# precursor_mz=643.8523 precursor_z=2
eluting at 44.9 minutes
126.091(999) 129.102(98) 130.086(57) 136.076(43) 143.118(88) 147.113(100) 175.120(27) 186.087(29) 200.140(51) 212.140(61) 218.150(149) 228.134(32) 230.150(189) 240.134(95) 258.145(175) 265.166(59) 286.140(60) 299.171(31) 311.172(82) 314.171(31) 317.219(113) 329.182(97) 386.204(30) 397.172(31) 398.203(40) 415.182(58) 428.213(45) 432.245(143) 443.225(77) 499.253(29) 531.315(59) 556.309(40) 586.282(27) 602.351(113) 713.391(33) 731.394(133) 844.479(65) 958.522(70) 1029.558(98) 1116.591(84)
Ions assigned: y1-H2O 129.102, y1-NH3 130.086, a1 143.118, y1 147.113, AN internal 186.087, y2-H2O 200.140, y2 218.150, NI internal 228.134, a2 230.150, b2-H2O 240.134, b2 258.145, AVD internal 286.140, ANI internal 299.171, b3-H2O 311.172, IEA internal 314.171, y3 317.219, b3 329.182, SANI internal 386.204, EAVD internal 415.182, ANIE internal 428.213, y4 432.245, b4 443.225, y5 531.315, b5 556.309, y6 602.351, y7 731.394, y8 844.479, y9 958.522, y10 1029.558, y11 1116.591
Peptide: (ac)-KSANIEAVDVAK
Probability: 0.98
PTMs: acetylation on the N-terminus
Elemental formula: C55H95N15O20
Calculated mass: 1285.6878 Da
Precursor error: +1.8 ppm
Bonds covered: 11 of 11
Protein match: Glycine dehydrogenase (decarboxylating), mitochondrial (GLDC, P23378)
Organism: Homo sapiens
Neutral mass: 1285.690 Da

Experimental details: Sample organism: Homo sapiens. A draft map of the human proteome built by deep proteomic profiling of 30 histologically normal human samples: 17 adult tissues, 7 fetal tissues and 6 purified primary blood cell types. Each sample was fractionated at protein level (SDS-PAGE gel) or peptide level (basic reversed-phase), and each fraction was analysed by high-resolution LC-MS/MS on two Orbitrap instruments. Experimental condition: clinical group: histologically normal; time: adult; material: liver; extract: basic reversed-phase peptide fractionation; method: basic reversed-phase fractionation, LTQ Orbitrap Elite; fraction: 18. enzyme=trypsin. The technique used to fragment the peptides was HCD.